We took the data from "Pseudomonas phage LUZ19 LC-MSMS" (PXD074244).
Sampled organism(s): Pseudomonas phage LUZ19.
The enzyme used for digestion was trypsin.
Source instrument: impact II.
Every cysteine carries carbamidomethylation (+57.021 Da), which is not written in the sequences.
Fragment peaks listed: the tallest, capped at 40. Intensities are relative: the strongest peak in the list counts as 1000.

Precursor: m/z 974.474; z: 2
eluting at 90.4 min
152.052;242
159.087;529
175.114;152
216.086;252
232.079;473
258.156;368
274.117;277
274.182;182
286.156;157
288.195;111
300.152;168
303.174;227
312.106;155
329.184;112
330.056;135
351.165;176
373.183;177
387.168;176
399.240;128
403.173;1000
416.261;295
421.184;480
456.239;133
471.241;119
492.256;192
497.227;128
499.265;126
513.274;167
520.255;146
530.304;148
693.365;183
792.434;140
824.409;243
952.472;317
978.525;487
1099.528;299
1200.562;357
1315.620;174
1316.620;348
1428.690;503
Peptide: FSWVLDTFQMYNIGAR
Match confidence: 0.99
Lower-ranked matches: n/a
Elemental formula: C91H130N22O24S
Theoretical neutral mass: 1946.9349 Da
Explained intensity: 52%
Taxon: Pseudomonas phage
Order taken from the database: F1-W3, G14-R16
Peak assignments:
403.173: b3-H2O+
1428.690: y12+
421.184: b3+
1200.562: y10+
952.472: y8+
1099.528: y9+
416.261: y4+
274.117: int. SW
824.409: y7+
303.174: y3+
492.256: a4+
693.365: y6+
1315.620: y11+
513.274: y5-NH3+
286.156: y3-NH3+
530.304: y5+
520.255: b4+
399.240: y4-NH3+